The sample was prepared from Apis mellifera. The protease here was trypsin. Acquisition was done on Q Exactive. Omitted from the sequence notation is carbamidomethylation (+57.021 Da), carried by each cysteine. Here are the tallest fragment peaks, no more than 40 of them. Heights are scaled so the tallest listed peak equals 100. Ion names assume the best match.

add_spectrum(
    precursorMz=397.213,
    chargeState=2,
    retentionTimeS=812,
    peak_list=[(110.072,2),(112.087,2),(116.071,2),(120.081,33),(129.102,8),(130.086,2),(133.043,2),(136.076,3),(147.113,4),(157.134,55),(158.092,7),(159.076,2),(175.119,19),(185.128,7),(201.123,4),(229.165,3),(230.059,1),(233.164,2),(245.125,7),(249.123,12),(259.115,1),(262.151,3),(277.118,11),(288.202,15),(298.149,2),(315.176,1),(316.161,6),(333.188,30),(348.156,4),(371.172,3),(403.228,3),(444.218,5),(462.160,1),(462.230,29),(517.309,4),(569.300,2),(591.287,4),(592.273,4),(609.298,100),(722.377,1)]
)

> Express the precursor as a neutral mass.
The calculation (m/z − 1.00728) × 2 returns 792.411 Da.

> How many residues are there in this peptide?
A total of 7 residues.

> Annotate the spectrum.
mz,ion
112.087,immonium R-NH3
120.081,immonium F
157.134,a2
158.092,y1-NH3
159.076,int. AS
175.119,y1
185.128,b2
245.125,y2-NH3
249.123,int. FE-CO
262.151,y2
277.118,int. FE
315.176,y3-H2O
316.161,y3-NH3
333.188,y3
348.156,int. FEA
444.218,y4-H2O
462.230,y4
591.287,y5-H2O
592.273,y5-NH3
609.298,y5
722.377,y6

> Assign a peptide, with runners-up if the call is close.
AIFEASR (99%)

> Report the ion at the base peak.
The peak at m/z 609.298 comes from y5, that is, the last 5 residues (FEASR), charge 1+.

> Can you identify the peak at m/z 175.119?
At m/z 175.119 the ion is y1, which denotes the last residue (R), charge 1+.

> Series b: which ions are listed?
b2.